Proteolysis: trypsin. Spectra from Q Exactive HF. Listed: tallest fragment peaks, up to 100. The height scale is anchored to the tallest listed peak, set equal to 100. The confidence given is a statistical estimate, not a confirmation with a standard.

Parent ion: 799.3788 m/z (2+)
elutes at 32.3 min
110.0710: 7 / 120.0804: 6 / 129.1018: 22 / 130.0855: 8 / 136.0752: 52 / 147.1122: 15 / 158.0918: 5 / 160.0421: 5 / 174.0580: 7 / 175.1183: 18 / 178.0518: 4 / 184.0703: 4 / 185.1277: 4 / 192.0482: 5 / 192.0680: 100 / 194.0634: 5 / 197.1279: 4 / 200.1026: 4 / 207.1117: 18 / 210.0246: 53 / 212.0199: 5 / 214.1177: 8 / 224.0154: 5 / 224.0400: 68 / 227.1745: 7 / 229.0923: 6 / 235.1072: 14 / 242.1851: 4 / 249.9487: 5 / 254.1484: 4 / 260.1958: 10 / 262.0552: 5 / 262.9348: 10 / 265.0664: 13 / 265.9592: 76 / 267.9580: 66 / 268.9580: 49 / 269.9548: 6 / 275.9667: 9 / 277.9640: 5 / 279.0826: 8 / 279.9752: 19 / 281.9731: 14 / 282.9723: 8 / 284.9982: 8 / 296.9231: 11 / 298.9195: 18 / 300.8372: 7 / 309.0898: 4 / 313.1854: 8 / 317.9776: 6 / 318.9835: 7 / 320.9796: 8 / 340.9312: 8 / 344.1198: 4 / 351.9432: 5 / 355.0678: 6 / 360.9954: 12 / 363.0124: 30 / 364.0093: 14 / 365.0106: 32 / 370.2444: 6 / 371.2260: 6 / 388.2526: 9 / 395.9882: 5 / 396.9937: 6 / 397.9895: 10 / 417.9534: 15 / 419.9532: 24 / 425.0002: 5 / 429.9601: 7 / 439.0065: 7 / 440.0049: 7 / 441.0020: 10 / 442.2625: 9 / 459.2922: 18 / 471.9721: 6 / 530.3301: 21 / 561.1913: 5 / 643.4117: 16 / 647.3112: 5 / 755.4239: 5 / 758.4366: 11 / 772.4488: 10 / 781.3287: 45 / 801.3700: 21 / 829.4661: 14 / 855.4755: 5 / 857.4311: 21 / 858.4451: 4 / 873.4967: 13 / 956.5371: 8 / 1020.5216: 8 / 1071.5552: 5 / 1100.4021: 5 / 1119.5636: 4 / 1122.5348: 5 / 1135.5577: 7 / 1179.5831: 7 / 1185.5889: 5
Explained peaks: y1-18 129.1018; y1-17 130.0855; imm. Y 136.0752; y1 147.1122; a2 207.1117; b2 235.1072; y2-18 242.1851; y2 260.1958; y3-18 370.2444; y3-17 371.2260; y3 388.2526; y4-17 442.2625; y4 459.2922; y5 530.3301; b5-17 561.1913; y6 643.4117; y7-17 755.4239; y7 772.4488; y8 873.4967; y9-64 956.5371; y9 1020.5216; y10 1135.5577
Peptide call: YANNDM(ox)TELAAQLK
Certainty: confident, 99%
Monoisotopic mass: 1596.7454 Da | Precursor mass error: -1.5 ppm | Precursor neutral mass: 1596.743 Da